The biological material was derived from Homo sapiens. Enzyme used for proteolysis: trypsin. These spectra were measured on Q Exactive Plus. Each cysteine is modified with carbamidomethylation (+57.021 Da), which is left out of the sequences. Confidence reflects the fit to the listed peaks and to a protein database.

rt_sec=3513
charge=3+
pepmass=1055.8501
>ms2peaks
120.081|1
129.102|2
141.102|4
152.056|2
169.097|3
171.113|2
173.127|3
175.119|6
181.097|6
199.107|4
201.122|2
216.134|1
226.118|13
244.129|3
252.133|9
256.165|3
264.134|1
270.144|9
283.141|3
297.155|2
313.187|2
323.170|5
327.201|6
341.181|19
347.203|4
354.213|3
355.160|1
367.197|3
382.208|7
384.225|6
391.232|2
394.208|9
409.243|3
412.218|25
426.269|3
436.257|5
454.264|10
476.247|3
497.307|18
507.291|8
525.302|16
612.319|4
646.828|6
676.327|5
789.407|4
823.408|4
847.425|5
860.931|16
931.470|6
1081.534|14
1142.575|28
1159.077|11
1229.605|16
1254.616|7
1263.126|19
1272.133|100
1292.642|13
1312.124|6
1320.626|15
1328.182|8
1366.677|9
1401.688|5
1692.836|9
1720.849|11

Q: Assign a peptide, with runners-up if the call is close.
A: APTAALPQGVVMAAS[Phospho]PGSLHSPQQLAEEATR
Reliability: very strong

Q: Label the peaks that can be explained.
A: 1272.133 b_26-H2O++; 1142.575 y_10; 412.218 b_5; 341.181 b_4; 497.307 a_6; 525.302 b_6; 1229.605 y_11; 860.931 y_16++; 1081.534 y_21-H3PO4++; 226.118 int(PQ); 1720.849 y_16; 454.264 int(PTAAL); 270.144 b_3; 252.133 b_3-H2O; 1366.677 y_12; 394.208 b_5-H2O; 507.291 b_6-H2O; 382.208 int(PQGV); 175.119 y_1; 1312.124 y_25-H2O++; 384.225 a_5; 181.097 int(PT-H2O); 676.327 y_6; 323.170 b_4-H2O; 789.407 y_7; 612.319 int(PQGVVM); 199.107 int(PT); 141.102 a_2; 347.203 y_3; 173.127 int(SL-CO); 476.247 y_4; 256.165 int(AAL); 283.141 int(PQG); 169.097 b_2; 244.129 int(TAA); 313.187 a_4; 201.122 int(SL); 171.113 int(PT-CO)

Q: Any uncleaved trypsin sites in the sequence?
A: Zero.

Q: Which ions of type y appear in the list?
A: y1, y3, y4, y6, y7, y10, y11, y12 and y16.

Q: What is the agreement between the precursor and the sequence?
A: Theoretical m/z = 1055.8515, thus error = -1.3 ppm.

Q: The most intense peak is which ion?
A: Ion b_26-H2O++ is the peak at m/z 1272.133: the first 26 residues (APTAALPQGVVMAASPGSLHSPQQLA), charge 2+ after loss of water.